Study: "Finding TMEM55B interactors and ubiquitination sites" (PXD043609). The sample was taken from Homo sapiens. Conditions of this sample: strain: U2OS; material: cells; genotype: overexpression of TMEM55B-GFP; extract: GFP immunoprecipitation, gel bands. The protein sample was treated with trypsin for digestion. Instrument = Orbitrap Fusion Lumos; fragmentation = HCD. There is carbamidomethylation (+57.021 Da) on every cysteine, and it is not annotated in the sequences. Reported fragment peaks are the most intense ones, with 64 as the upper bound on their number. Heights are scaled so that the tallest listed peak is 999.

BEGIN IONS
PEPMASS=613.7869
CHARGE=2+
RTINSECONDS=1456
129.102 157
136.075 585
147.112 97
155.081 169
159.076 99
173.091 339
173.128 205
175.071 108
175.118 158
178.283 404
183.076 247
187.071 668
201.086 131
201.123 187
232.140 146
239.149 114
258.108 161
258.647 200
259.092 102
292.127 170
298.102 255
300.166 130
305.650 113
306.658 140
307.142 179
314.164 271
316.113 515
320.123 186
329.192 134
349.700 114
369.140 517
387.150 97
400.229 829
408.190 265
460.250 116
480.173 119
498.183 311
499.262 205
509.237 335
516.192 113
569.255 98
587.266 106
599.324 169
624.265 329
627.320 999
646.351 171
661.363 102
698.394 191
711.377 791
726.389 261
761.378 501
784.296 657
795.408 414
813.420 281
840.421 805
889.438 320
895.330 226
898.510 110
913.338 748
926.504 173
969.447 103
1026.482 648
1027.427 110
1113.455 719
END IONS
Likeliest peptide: EAGEEVPDAGPR
Match confidence: 99%
Mods: none
Monoisotopic mass: 1225.5575 Da
Precursor error: +1.4 ppm
Explained intensity: 34%
Bonds covered: 8 of 11
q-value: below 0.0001
Observed mass: 1225.559 Da
Order not fixed by the main ion series: E1-A2, P7-D8, G10-P11
Annotation: y4 at 400.229, y8 at 840.421, y7 at 711.377, y10 at 1026.482, b4-H2O at 369.140, int GEE at 316.113, a2 at 173.091, b5-H2O at 498.183, int GEE-H2O at 298.102, b2-H2O at 183.076, b3 at 258.108, y1 at 175.118, y6++ at 306.658, y3 at 329.192, b2 at 201.086, b5 at 516.192, b4 at 387.150